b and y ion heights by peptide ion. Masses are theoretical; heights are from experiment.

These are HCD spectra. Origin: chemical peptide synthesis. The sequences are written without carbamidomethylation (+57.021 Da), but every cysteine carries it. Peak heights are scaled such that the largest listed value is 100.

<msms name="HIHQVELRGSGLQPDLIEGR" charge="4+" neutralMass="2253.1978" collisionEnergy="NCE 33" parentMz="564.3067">
<m_z>175.119 232.140 237.637 251.150 258.638 294.179 308.172 361.183 386.544 388.209 400.219 405.551 443.246 474.267 485.932 507.286 516.268 579.312 587.351 607.823 615.336 664.365 699.378 702.378 728.394 744.379 799.431 820.442 834.434 869.976 890.976</m_z>
<relInt>10 24 1 41 7 7 1 40 1 5 33 6 6 45 5 2 8 5 60 75 4 68 1 34 38 4 100 6 10 3 2</relInt>
<assignment>"y1" "y2" "y4^2" "b2" "b4^2" "y5^2" "b5^2" "y3" "b10^3" "b3" "y7^2" "b11^3" "b12^3" "y4" "b13^3" "b8^2" "b4" "b10^2" "y5" "b11^2" "b5" "b12^2" "y13^2" "y6" "b13^2" "b6" "y7" "y15^2" "b15^2" "y16^2" "b16^2"</assignment>
</msms>

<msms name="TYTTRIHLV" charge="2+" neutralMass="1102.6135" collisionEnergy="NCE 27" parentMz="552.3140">
<m_z>118.086 231.170 265.118 366.166 368.229 420.259 437.233 481.313 493.775 501.790 623.315 637.414 736.399 738.462 839.510 873.458 986.542 1002.573</m_z>
<relInt>1 26 23 3 11 11 100 3 96 11 8 4 19 15 83 56 1 4</relInt>
<assignment>"y1" "y2" "b2" "b3" "y3" "y7^2" "b7^2" "y4" "b8^2" "y8^2" "b5" "y5" "b6" "y6" "y7" "b7" "b8" "y8"</assignment>
</msms>

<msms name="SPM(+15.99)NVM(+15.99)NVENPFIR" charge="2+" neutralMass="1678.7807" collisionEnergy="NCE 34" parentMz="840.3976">
<m_z>175.119 185.092 288.203 332.127 435.271 446.170 532.324 545.239 568.282 646.367 692.274 748.355 775.410 796.882 806.317 874.478 905.386 988.521 1034.428 1135.556 1148.471 1234.625 1348.668 1495.703</m_z>
<relInt>41 17 10 12 6 35 100 23 2 55 4 1 65 6 3 30 2 56 1 36 1 9 12 2</relInt>
<assignment>"y1" "b2" "y2" "b3" "y3" "b4" "y4" "b5" "y9^2" "y5" "b6" "y12^2" "y6" "y13^2" "b7" "y7" "b8" "y8" "b9" "y9" "b10" "y10" "y11" "y12"</assignment>
</msms>

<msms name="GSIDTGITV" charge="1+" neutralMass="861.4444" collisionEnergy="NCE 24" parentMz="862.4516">
<m_z>145.061 219.134 258.145 332.218 373.172 389.239 474.219 490.287 531.241 605.314 644.325 718.398 745.373</m_z>
<relInt>1 4 1 1 5 2 16 11 23 7 100 3 34</relInt>
<assignment>"b2" "y2" "b3" "y3" "b4" "y4" "b5" "y5" "b6" "y6" "b7" "y7" "b8"</assignment>
</msms>

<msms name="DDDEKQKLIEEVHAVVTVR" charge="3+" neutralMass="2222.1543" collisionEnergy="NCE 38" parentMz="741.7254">
<m_z>175.119 231.061 274.187 346.088 375.235 391.238 430.193 440.772 474.303 475.131 486.735 505.293 543.277 569.814 573.372 603.226 626.356 644.409 672.320 682.898 721.854 731.284 746.946 781.468 790.384 810.975 825.902 859.379 875.023 880.536 972.463 1009.579 1085.547 1138.621 1214.590 1251.706 1364.790</m_z>
<relInt>36 24 5 28 10 44 1 5 22 9 3 2 1 5 50 3 5 100 2 4 1 10 4 54 2 1 3 3 1 12 4 11 2 14 1 7 2</relInt>
<assignment>"y1" "b2" "y2" "b3" "y3" "y7^2" "b7^2" "y8^2" "y4" "b4" "b8^2" "y9^2" "b9^2" "y10^2" "y5" "b5" "y11^2" "y6" "b11^2" "y12^2" "b12^2" "b6" "y13^2" "y7" "b13^2" "y14^2" "b14^2" "b7" "y15^2" "y8" "b8" "y9" "b9" "y10" "b10" "y11" "y12"</assignment>
</msms>

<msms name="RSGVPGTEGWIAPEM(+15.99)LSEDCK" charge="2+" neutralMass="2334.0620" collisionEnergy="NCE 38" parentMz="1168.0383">
<m_z>147.113 301.162 307.143 400.230 422.170 514.251 551.213 638.245 751.329 784.395 1027.496 1124.460 1140.580 1211.617 1437.712</m_z>
<relInt>14 6 100 40 32 6 20 41 16 27 31 6 40 65 16</relInt>
<assignment>"y1" "b3" "y2" "b4" "y3" "b10^2" "y4" "y5" "y6" "b8" "b10" "y9" "b11" "b12" "b14"</assignment>
</msms>

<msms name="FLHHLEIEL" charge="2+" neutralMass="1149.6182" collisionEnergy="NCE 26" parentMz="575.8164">
<m_z>132.102 261.145 374.229 389.206 398.219 445.740 445.748 503.271 510.269 535.278 648.362 753.414 777.404 890.473 890.488 1019.531</m_z>
<relInt>25 10 7 26 7 42 42 2 100 8 13 4 72 70 70 41</relInt>
<assignment>"y1" "y2" "y3" "b6^2" "b3" "y7^2" "b7^2" "y4" "b8^2" "b4" "b5" "y6" "b6" "y7" "b7" "b8"</assignment>
</msms>

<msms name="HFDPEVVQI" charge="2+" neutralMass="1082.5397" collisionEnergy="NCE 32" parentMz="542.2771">
<m_z>132.102 260.160 285.135 359.229 363.166 400.162 497.214 626.257 725.325 824.394 952.452</m_z>
<relInt>12 15 17 3 3 37 4 53 100 32 7</relInt>
<assignment>"y1" "y2" "b2" "y3" "b6^2" "b3" "b4" "b5" "b6" "b7" "b8"</assignment>
</msms>